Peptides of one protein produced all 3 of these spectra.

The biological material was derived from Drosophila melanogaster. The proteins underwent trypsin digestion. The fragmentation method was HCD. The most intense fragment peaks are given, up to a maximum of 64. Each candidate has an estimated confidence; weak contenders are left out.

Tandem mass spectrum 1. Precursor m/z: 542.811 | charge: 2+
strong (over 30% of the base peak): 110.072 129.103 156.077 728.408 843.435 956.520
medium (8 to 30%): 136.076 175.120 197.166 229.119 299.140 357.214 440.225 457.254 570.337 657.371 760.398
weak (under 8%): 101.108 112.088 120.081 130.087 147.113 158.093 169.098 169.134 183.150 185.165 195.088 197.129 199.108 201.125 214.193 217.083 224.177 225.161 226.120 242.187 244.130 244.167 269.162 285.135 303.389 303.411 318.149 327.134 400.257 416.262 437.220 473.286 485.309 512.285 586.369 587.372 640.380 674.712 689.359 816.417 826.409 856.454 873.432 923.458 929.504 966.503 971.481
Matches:
* KIDASLPANR	99%
Fragment matches: a1 101.108 | imm R-NH3 112.088 | y1-NH3 158.093 | internal PA 169.098 | y1 175.120 | internal SL 201.125 | a2 214.193 | b2-H2O 224.177 | b2-NH3 225.161 | internal ID 229.119 | b2 242.187 | b3 357.214 | y4-NH3 440.225 | y4 457.254 | y5 570.337 | y6 657.371 | y7 728.408 | y8-NH3 826.409 | y8 843.435 | y9 956.520
Probable second peptide in the scan: YYASEVAQR (2+), giving b2 327.134 | y4 473.286 | y6 689.359 | y7 760.398 | y8 923.458

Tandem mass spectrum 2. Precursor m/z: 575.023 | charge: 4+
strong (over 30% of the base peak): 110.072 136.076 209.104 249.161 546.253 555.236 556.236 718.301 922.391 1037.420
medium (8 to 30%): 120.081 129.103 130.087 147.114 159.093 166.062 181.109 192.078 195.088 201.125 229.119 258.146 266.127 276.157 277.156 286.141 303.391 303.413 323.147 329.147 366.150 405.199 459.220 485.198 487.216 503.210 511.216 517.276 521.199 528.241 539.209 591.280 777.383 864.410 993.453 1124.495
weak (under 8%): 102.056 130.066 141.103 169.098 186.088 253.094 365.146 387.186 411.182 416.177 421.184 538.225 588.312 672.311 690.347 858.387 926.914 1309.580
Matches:
* IYPAHDYKGQMESSVWEEK	99%
Fragment matches: imm E 102.056 | imm H 110.072 | y1-H2O 129.103 | y2-NH3^2+ 130.066 | y1-NH3 130.087 | imm Y 136.076 | y1 147.114 | imm W 159.093 | a2 249.161 | y2-H2O 258.146 | y2 276.157 | b2 277.156 | y3-H2O 387.186 | y3 405.199 | internal PAHD 421.184 | y4 591.280 | y5 690.347 | y6 777.383 | y14^2+ 858.387 | y7 864.410 | y15^2+ 926.914 | y8 993.453 | y9 1124.495 | y11 1309.580
Probable second peptide in the scan: IDGFYGC[Carbamidomethyl]YR (2+), giving b2 229.119 | b3 286.141 | y4 555.236 | y5 718.301 | y7 922.391 | y8 1037.420

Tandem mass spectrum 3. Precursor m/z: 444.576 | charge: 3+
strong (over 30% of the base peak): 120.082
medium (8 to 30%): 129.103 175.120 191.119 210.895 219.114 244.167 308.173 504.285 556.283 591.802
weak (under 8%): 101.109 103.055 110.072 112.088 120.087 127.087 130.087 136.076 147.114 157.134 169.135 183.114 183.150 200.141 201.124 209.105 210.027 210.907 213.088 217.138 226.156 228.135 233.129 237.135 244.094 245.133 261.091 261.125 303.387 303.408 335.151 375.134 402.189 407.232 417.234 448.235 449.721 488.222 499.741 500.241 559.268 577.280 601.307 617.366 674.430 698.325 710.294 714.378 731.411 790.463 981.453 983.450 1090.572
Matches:
* IMENLNLPYPK	99%
Fragment matches: imm K 101.109 | y1-H2O 129.103 | y1-NH3 130.087 | imm Y 136.076 | y1 147.114 | a2 217.138 | y2-H2O 226.156 | y2 244.167 | b2 245.133 | y3 407.232 | b4 488.222 | y4 504.285 | b5 601.307 | y5 617.366 | b6-NH3 698.325 | y6 731.411

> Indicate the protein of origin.
Persulfide dioxygenase ETHE1, mitochondrial (CG30022;CG30023, Q86PD3).

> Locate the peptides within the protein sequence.
IYPAHDYKGQMESSVWEEK (215-233), IMENLNLPYPK (249-259), KIDASLPANR (260-269).

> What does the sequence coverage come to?
Sequence coverage: 40/279 residues, 14%.